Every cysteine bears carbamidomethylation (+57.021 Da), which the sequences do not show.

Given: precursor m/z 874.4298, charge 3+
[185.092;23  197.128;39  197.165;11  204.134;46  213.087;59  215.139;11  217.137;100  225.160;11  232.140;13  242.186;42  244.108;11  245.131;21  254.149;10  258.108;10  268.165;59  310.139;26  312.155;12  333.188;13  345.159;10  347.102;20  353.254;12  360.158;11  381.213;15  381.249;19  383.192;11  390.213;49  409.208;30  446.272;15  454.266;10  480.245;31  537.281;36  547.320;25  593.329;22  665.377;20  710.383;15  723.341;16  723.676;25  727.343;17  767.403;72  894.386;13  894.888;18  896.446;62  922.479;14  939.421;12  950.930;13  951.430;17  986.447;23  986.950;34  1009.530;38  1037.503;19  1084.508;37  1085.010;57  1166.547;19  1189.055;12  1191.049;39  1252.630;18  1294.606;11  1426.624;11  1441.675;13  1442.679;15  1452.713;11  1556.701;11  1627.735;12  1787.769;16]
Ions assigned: {"204.134": "y(2)", "390.213": "y(3)", "537.281": "y(4)", "665.377": "y(5)", "333.188": "y(5)^2", "922.479": "y(7)", "1037.503": "y(8)", "1166.547": "y(9)", "1294.606": "y(10)", "1441.675": "y(11)", "1556.701": "y(12)", "1627.735": "y(13)", "1787.769": "y(14)", "894.386": "y(14)^2", "950.930": "y(15)^2", "986.447": "y(16)^2", "1084.508": "y(18)^2", "242.186": "b(2)", "454.266": "b(4)", "225.160": "b(2)-17", "268.165": "internal PVA", "310.139": "internal PDP", "312.155": "internal DPV", "345.159": "internal ALC", "347.102": "internal CAD", "381.249": "internal PVAL", "383.192": "internal DPVA", "409.208": "internal PDPV", "480.245": "internal PDPVA", "593.329": "internal PDPVAL", "894.888": "y(14)^2 isotope", "951.430": "y(15)^2 isotope", "986.950": "y(16)^2 isotope", "1085.010": "y(18)^2 isotope", "1442.679": "y(11) isotope"}
Likeliest peptide: LKPDPVALCADFQEDEQKFWGK
Chance of being right: 99%
PTMs: only the fixed ones; Elemental formula: C119H177N29O36S; Theoretical neutral mass: 2620.2632 Da; Error: +1.7 ppm; Share of listed intensity explained: 52%; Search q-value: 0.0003; Stretches of unproven order: L1-K2, P3-D4, P5-V6, E16-Q17, G21-K22

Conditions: The digestion used trypsin. Instrument and fragmentation method: Q Exactive, HCD.